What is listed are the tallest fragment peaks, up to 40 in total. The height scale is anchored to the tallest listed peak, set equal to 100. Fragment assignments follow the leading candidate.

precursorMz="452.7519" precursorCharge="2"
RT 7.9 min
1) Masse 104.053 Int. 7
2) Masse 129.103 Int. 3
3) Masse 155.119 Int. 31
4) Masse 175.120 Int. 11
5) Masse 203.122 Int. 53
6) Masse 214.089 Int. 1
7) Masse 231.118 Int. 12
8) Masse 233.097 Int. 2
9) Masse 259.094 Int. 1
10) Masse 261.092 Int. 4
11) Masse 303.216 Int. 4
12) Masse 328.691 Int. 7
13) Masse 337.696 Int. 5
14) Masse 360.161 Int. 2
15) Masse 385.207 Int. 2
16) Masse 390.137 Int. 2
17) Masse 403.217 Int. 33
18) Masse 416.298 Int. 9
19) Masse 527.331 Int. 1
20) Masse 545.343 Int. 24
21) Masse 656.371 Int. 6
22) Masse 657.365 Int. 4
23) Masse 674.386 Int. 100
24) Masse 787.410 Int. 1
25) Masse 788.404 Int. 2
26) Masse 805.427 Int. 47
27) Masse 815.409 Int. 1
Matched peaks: {"y5": 674.39, "a2": 203.12, "y6": 805.43, "y6++": 403.22, "y4": 545.34, "b2": 231.12, "y1": 175.12, "y3": 416.30, "y5-H2O++": 328.69, "M immonium": 104.05, "y5-H2O": 656.37, "y5++": 337.70, "y5-NH3": 657.37, "ME internal": 261.09, "y2": 303.22, "ME-CO internal": 233.10, "y6-NH3": 788.40, "b3": 360.16, "MEE internal": 390.14, "y6-H2O": 787.41, "EE internal": 259.09, "y4-H2O": 527.33}
Top candidate: VMEELKR
Conf.: confident
Modifications: none
Molecular formula: C38H69N11O12S
Calculated mass: 903.4848 Da
Error: +4.9 ppm
Matched intensity: 90%
Bond coverage: 6 of 6
Protein match: ATP-dependent Clp protease ATP-binding subunit signature (DEACI_0692, A0A8S0VVS2)
Protein positions: 698-704
Measured neutral mass: 903.489 Da

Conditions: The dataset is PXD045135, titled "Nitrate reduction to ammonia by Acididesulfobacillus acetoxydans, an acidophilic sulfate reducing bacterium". Species: Acididesulfobacillus acetoxydans. The sample: strain: DSM 29876; material: cells; medium: anoxic basal medium with glycerol and yeast extract; time: mid-exponential phase; treatment: nitrate as electron acceptor (20 mM nitrate). The digest was prepared with trypsin. MS/MS on Orbitrap Exploris 480, fragmentation by HCD.